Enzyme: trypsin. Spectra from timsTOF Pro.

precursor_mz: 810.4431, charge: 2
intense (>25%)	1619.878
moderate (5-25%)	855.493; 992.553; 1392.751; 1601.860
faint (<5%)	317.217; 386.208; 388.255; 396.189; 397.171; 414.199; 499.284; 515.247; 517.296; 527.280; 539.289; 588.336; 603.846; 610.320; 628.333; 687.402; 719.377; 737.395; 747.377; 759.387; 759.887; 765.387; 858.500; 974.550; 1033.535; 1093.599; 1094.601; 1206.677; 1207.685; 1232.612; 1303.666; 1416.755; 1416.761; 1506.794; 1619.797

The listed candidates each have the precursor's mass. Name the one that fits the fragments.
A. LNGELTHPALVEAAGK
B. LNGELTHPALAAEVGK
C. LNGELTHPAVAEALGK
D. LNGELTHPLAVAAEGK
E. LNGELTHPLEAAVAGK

Chosen: C (LNGELTHPAVAEALGK).

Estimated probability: 99%
Identified fragments: y3 317.22 | y4 388.26 | b4-H2O 396.19 | b4-NH3 397.17 | b4 414.20 | y5-H2O 499.28 | y5 517.30 | b5 527.28 | y6 588.34 | y12²⁺ 603.85 | b6-H2O 610.32 | b6 628.33 | y7 687.40 | b15²⁺ 737.40 | b7-H2O 747.38 | b7 765.39 | y9 855.49 | y10-H2O 974.55 | y10 992.55 | y11 1093.60 | y12 1206.68 | b12 1232.61 | b13 1303.67 | y14 1392.75 | b14 1416.76 | y15 1506.79 | parent 1619.88